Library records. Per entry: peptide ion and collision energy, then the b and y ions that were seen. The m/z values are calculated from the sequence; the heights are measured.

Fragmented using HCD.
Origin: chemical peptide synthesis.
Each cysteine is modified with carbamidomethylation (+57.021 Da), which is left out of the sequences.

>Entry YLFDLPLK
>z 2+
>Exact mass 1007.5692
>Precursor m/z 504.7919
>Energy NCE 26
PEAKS
pico 147.113 intens. 0.020 y(1) | pico 277.155 intens. 0.230 b(2) | pico 357.250 intens. 0.150 y(3) | pico 366.718 intens. 0.030 y(6)++ | pico 423.260 intens. 0.020 y(7)++
pico 470.334 intens. 0.120 y(4) | pico 539.250 intens. 0.010 b(4) | pico 585.361 intens. 0.110 y(5) | pico 732.429 intens. 1.000 y(6) | pico 845.513 intens. 0.180 y(7)

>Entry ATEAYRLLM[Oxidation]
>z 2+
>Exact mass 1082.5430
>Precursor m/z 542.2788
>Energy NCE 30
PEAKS
pico 166.053 intens. 0.690 y(1) | pico 173.092 intens. 0.510 b(2) | pico 279.137 intens. 0.200 y(2) | pico 302.135 intens. 0.190 b(3) | pico 373.172 intens. 0.080 b(4)
pico 392.221 intens. 0.050 y(3) | pico 506.760 intens. 0.060 y(8)++ | pico 548.323 intens. 0.200 y(4) | pico 692.336 intens. 0.120 b(6) | pico 711.386 intens. 0.680 y(5)
pico 782.423 intens. 1.000 y(6) | pico 805.420 intens. 0.140 b(7) | pico 911.466 intens. 0.980 y(7) | pico 918.504 intens. 0.280 b(8) | pico 1012.513 intens. 0.030 y(8)

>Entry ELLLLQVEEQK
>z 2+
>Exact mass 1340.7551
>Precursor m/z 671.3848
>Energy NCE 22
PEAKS
pico 147.113 intens. 0.130 y(1) | pico 243.134 intens. 0.530 b(2) | pico 275.171 intens. 0.120 y(2) | pico 356.218 intens. 0.600 b(3) | pico 404.214 intens. 0.280 y(3)
pico 437.237 intens. 0.050 y(7)++ | pico 469.302 intens. 0.420 b(4) | pico 493.779 intens. 0.100 y(8)++ | pico 533.257 intens. 0.370 y(4) | pico 550.322 intens. 0.300 y(9)++
pico 582.386 intens. 0.260 b(5) | pico 632.325 intens. 0.450 y(5) | pico 710.445 intens. 0.100 b(6) | pico 760.384 intens. 0.850 y(6) | pico 809.513 intens. 0.110 b(7)
pico 873.468 intens. 1.000 y(7) | pico 938.556 intens. 0.080 b(8) | pico 986.552 intens. 0.540 y(8) | pico 1067.598 intens. 0.040 b(9) | pico 1099.636 intens. 0.280 y(9)
pico 1195.657 intens. 0.040 b(10)

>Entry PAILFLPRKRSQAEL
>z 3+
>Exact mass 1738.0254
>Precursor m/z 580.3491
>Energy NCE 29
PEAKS
pico 132.102 intens. 0.060 y(1) | pico 169.097 intens. 0.480 b(2) | pico 282.181 intens. 0.150 b(3) | pico 395.265 intens. 0.030 b(4) | pico 542.334 intens. 0.020 b(5)
pico 542.815 intens. 0.040 y(9)++ | pico 599.357 intens. 0.070 y(10)++ | pico 672.891 intens. 0.400 y(11)++ | pico 729.433 intens. 0.720 y(12)++ | pico 785.975 intens. 1.000 y(13)++
pico 804.473 intens. 0.040 b(14)++ | pico 821.494 intens. 0.910 y(14)++ | pico 831.468 intens. 0.010 y(7)

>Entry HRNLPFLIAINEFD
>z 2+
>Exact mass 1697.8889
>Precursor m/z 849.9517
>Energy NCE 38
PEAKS
pico 134.045 intens. 0.100 y(1) | pico 281.113 intens. 0.230 y(2) | pico 294.167 intens. 0.100 b(2) | pico 408.210 intens. 0.090 b(3) | pico 439.753 intens. 1.000 b(7)++
pico 496.295 intens. 0.590 b(8)++ | pico 521.294 intens. 0.220 b(4) | pico 531.814 intens. 0.390 b(9)++ | pico 618.347 intens. 0.020 b(5) | pico 765.415 intens. 0.330 b(6)
pico 878.500 intens. 0.520 b(7) | pico 991.584 intens. 0.230 b(8) | pico 1062.621 intens. 0.320 b(9) | pico 1175.705 intens. 0.040 b(10) | pico 1289.748 intens. 0.030 b(11)

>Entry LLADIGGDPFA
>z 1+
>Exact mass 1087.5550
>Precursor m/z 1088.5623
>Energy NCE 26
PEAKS
pico 227.175 intens. 0.150 b(2) | pico 237.123 intens. 0.030 y(2) | pico 298.213 intens. 0.050 b(3) | pico 334.176 intens. 0.780 y(3) | pico 413.239 intens. 0.760 b(4)
pico 449.203 intens. 0.120 y(4) | pico 506.225 intens. 0.030 y(5) | pico 526.324 intens. 0.360 b(5) | pico 563.246 intens. 0.190 y(6) | pico 583.345 intens. 0.130 b(6)
pico 640.366 intens. 0.100 b(7) | pico 676.330 intens. 0.190 y(7) | pico 755.393 intens. 1.000 b(8) | pico 791.357 intens. 0.080 y(8) | pico 852.446 intens. 0.030 b(9)
pico 862.394 intens. 0.080 y(9) | pico 975.478 intens. 0.020 y(10) | pico 999.515 intens. 0.160 b(10)

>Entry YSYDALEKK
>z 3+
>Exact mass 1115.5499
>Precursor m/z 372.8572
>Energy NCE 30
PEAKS
pico 138.108 intens. 0.010 y(2)++ | pico 147.113 intens. 0.190 y(1) | pico 251.103 intens. 0.430 b(2) | pico 259.171 intens. 0.020 y(4)++ | pico 275.208 intens. 0.460 y(2)
pico 294.689 intens. 0.070 y(5)++ | pico 352.203 intens. 0.080 y(6)++ | pico 404.250 intens. 0.240 y(3) | pico 433.735 intens. 0.170 y(7)++ | pico 477.251 intens. 0.190 y(8)++
pico 517.334 intens. 0.270 y(4) | pico 529.193 intens. 0.050 b(4) | pico 588.372 intens. 0.460 y(5) | pico 703.398 intens. 1.000 y(6) | pico 866.462 intens. 0.060 y(7)